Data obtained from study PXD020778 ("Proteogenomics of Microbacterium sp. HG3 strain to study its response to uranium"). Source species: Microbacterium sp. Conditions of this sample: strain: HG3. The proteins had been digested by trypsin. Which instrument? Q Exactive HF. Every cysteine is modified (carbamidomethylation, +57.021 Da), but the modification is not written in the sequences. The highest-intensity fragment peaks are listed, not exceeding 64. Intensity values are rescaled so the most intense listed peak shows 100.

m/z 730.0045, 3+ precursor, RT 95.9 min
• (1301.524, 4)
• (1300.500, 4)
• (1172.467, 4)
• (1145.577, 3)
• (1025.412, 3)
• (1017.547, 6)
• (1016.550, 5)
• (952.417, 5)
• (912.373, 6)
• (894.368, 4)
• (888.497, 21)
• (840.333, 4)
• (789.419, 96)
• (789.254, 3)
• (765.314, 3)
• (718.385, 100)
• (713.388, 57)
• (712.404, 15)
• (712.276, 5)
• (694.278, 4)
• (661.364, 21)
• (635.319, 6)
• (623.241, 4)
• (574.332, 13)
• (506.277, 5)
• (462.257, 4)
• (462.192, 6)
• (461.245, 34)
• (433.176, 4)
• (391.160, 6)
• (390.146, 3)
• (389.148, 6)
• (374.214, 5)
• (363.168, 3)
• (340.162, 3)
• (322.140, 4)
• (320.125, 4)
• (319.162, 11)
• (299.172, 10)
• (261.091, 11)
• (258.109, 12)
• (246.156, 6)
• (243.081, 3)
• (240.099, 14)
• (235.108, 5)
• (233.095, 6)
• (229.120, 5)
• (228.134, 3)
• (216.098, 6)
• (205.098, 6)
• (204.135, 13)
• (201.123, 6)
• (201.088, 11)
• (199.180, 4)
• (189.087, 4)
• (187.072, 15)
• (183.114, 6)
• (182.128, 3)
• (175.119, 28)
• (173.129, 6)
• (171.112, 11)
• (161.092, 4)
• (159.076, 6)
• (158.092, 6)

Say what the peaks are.
y1 (175.119); y2 (246.156); y3 (374.214); y4 (461.245); y5 (574.332); y6 (661.364); y7 (718.385); y8 (789.419); y9 (888.497); y10 (1016.550); y11 (1145.577); b2 (187.072); b4 (391.160); b5 (462.192); b9 (912.373); b11 (1172.467); b12 (1300.500); y1-NH3 (158.092); b7-H2O (694.278); b8-H2O (765.314); b9-H2O (894.368); b10-H2O (1025.412); a2 (159.076); a4 (363.168); internal-VA (171.112); internal-SL-CO (173.129); internal-SL-H2O (183.114); internal-AE (201.088); internal-SL (201.123); internal-FG (205.098); internal-SQ (216.098); internal-QV (228.134); internal-EM-CO (233.095); internal-YA (235.108); internal-EQ-H2O (240.099); internal-EM-H2O (243.081); internal-EQ (258.109); internal-EM (261.091); internal-QVA (299.172); internal-DFG (320.125); internal-ASY (322.140); internal-MEQ (389.148); y10 M+1 (1017.547)

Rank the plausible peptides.
ADFGASYAEMEQVAGSLSQAR (99%)

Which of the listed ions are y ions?
y1, y2, y3, y4, y5, y6, y7, y8, y9, y10 and y11.

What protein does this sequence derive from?
WXG100 family type VII secretion target (MLI01_16300, A0A4Y4B7P8, Microbacterium maritypicum), residues 2 to 22.

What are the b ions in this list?
b2, b4, b5, b9, b11 and b12.

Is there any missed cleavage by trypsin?
No.